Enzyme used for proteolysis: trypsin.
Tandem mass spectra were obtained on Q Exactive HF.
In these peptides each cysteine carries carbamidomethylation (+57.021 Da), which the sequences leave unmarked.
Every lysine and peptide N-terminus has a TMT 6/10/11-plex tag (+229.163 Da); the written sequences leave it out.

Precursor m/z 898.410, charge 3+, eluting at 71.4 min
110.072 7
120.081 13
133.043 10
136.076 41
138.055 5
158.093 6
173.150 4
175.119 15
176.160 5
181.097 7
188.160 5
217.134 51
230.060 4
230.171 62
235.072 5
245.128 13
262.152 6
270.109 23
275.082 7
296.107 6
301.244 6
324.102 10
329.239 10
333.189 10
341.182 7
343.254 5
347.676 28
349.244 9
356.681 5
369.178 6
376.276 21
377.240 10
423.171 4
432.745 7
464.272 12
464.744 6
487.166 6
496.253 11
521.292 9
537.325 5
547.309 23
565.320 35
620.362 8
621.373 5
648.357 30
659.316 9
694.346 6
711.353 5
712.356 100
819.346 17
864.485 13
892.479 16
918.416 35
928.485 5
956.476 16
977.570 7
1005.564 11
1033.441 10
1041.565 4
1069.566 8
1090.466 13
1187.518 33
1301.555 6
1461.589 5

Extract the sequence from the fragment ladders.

The 3+ precursor ion, m/z 898.410, has neutral mass 2692.208 Da.

Series: y; read from: C-terminus; start: water plus a proton (19.018):
y1 175.119: +156.101 = R
y2 262.152: +87.033 = S
y3 333.189: +71.037 = A
y4 496.253: +163.064 = Y
y5 659.316: +163.063 = Y
y6 819.346: +160.030 = C(+57.02)
y7 918.416: +99.070 = V
y8 1033.441: +115.025 = D
y9 1090.466: +57.025 = G
y10 1187.518: +97.052 = P
y11 1301.555: +114.037 = N
y12 1461.589: +160.034 = C(+57.02)
Remaining mass between the last y ion and MH+: 1231.63 = a gap, not read here

b-ion series, N-terminus onward, starting at 1.007 (a proton):
b1 377.240: +376.233 = F with the terminal +229.16
b2 464.272: +87.032 = S
b3 565.320: +101.048 = T
b4 712.356: +147.036 = M(+15.99)
b6 956.476: +244.120 = a gap, perhaps F + P, or L/I + M
b7 1069.566: +113.090 = L/I

The complement of y 1461.589 lies 163.07 from b 1069.566: Y

Putting the steps together: FSTM[Oxidation]<gap 244.120>LYCNPGDVCYYASR. This is not a full sequence. Read L as L or I.

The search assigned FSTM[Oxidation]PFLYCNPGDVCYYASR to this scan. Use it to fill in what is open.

244.120: PF, 244.121 by calculation
Its calculated mass is 2692.196 Da, and the precursor gives 2692.208.

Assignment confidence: 0.99
What each peak is: 120.081 -> immonium F; 133.043 -> immonium C(cam); 136.076 -> immonium Y; 158.093 -> y1-NH3+; 175.119 -> y1+; 230.171 -> cleaved tag; 245.128 -> y2-NH3+; 262.152 -> y2+; 270.109 -> int PGD; 275.082 -> int CN; 296.107 -> int YC-CO; 324.102 -> int YC; 333.189 -> y3+; 349.244 -> a1+; 369.178 -> int PGDV; 377.240 -> b1+; 423.171 -> int VCY; 464.272 -> b2+; 487.166 -> int CYY; 496.253 -> y4+; 537.325 -> a3+; 547.309 -> b3-H2O+; 565.320 -> b3+; 648.357 -> b4-CH4SO+; 659.316 -> y5+; 694.346 -> b4-H2O+; 712.356 -> b4+; 819.346 -> y6+; 892.479 -> b6-CH4SO+; 918.416 -> y7+; 928.485 -> a6+; 956.476 -> b6+; 1005.564 -> b7-CH4SO+; 1033.441 -> y8+; 1041.565 -> a7+; 1069.566 -> b7+; 1090.466 -> y9+; 1187.518 -> y10+; 1301.555 -> y11+; 1461.589 -> y12+